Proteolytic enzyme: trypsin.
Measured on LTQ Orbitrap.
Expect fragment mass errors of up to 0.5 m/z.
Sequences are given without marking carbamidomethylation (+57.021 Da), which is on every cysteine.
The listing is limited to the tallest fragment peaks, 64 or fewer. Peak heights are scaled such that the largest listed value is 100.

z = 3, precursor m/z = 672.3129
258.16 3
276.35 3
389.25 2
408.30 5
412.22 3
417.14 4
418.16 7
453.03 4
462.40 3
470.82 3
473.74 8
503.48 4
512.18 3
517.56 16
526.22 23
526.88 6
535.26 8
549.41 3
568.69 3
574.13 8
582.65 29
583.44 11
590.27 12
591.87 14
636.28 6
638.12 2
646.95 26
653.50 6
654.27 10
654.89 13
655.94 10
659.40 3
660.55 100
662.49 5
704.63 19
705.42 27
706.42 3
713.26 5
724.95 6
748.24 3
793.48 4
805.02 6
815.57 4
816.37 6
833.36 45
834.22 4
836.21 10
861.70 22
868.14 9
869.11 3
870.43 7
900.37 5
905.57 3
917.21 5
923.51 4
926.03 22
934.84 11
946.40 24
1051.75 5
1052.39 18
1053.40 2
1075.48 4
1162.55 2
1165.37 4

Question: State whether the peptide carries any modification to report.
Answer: No, none to report.

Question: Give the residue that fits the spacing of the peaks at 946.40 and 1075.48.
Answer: The observed gap, 129.08, agrees with the residue mass of glutamate (E), 129.04.

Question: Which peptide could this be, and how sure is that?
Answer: QSVDHTGQSELQDSNIEK (confidence 99%)

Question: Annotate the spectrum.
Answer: {"y2-H2O": 258.16, "y3": 389.25, "b4-H2O": 412.22, "b9^2": 470.82, "b10-H2O^2": 526.22, "b10^2": 535.26, "b11-H2O^2": 582.65, "y5": 590.27, "b11^2": 591.87, "b12-H2O^2": 646.95, "b13-H2O^2 or b13-NH3^2": 704.63, "y6": 705.42, "y6+i": 706.42, "b13^2": 713.26, "y13^2": 724.95, "y14^2": 793.48, "y7-NH3": 816.37, "y7": 833.36, "y7+i": 834.22, "b8-NH3": 836.21, "b16^2": 870.43, "y16^2": 900.37, "b17-H2O^2": 926.03, "b17^2": 934.84, "y8": 946.40, "b10-NH3": 1052.39, "b10-NH3+i": 1053.40, "y9": 1075.48, "y10": 1162.55}

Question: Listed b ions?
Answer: b9, b10, b11, b13, b16 and b17.

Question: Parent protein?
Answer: Cullin-associated NEDD8-dissociated protein 1 (Os02g0167700, B9F386), residues 913 to 930.